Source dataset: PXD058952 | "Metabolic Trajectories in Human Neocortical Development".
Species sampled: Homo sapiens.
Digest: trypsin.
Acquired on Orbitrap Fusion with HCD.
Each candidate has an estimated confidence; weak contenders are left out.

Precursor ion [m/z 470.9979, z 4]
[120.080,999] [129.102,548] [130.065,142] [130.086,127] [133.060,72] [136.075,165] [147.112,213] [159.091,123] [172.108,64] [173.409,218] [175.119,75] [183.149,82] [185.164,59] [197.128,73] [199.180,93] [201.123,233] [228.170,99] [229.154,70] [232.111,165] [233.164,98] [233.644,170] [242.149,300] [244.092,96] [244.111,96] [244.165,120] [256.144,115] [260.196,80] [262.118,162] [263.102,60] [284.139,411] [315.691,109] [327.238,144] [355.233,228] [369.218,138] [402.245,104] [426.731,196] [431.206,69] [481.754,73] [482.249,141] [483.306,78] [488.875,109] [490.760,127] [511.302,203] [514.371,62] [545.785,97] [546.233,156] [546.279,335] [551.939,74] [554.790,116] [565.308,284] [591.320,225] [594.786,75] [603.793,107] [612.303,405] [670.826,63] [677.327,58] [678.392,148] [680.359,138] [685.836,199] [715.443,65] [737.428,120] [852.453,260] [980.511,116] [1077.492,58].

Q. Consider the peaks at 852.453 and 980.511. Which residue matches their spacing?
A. The separation is 128.058, consistent with glutamine (Q) at residue mass 128.059.

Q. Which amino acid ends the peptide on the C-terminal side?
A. Lysine (K).

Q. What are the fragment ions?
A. 120.080: F immonium; 129.102: y1-H2O+; 284.139: internal PW; 612.303: y10++; 546.279: y9-NH3++; 852.453: y7+; 147.112: y1+; 511.302: b4+; 685.836: y11++; 426.731: y7++; 136.075: Y immonium; 546.233: internal PWFD; 482.249: y8-NH3++; 369.218: y6++; 130.086: y1-NH3+; 490.760: y8++; 159.091: W immonium; 737.428: y6+; 554.790: y9++; 980.511: y8+; 256.144: internal PW-CO; 603.793: y10-NH3++; 228.170: b2+; 545.785: y9-H2O++; 244.092: internal DQ; 260.196: y2+; 483.306: a4+; 551.939: y13+++; 197.128: internal VP; 481.754: y8-H2O++; 431.206: internal PWF; 670.826: b11-NH3++; 263.102: internal FD; 677.327: y11-NH3++

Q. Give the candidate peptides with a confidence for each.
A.
  KVPWFDQQN(deam)GRTYLK (0.99)

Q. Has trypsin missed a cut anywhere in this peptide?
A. It contains 2, located after K1 and R11.